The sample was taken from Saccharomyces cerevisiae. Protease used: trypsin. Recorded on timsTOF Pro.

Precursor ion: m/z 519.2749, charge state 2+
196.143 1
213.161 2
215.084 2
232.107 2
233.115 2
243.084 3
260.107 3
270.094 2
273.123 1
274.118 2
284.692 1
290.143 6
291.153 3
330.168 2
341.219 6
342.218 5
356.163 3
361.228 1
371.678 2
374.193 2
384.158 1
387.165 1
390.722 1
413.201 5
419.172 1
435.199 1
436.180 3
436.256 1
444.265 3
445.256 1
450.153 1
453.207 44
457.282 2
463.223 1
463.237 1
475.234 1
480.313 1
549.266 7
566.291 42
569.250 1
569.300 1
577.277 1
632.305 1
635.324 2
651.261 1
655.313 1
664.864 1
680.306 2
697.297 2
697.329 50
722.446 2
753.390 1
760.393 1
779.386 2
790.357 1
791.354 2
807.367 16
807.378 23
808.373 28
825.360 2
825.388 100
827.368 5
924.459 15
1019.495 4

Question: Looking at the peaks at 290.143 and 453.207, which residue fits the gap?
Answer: The residue mass of tyrosine (Y) is 163.063, which matches the gap of 163.064.

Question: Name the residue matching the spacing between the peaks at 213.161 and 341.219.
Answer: gap=128.058; residue=glutamine (Q); residue mass=128.059

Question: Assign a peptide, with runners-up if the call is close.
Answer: {"LVQMLYDR": 0.99}

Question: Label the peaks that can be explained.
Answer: {"290.143": "y2", "453.207": "y3", "566.291": "y4", "697.329": "y5", "825.388": "y6", "413.201": "y6^2+", "924.459": "y7", "213.161": "b2", "341.219": "b3", "273.123": "y2-NH3", "435.199": "y3-H2O", "436.180": "y3-NH3", "549.266": "y4-NH3", "680.306": "y5-NH3", "807.378": "y6-H2O", "808.373": "y6-NH3", "260.107": "QM internal"}

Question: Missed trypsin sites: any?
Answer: No missed sites.

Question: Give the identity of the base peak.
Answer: The ion observed at m/z 825.388 is y6. It represents the last 6 residues (QMLYDR), charge 1+.

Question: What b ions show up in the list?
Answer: b2 and b3.

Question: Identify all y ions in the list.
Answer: y2, y3, y4, y5, y6 and y7.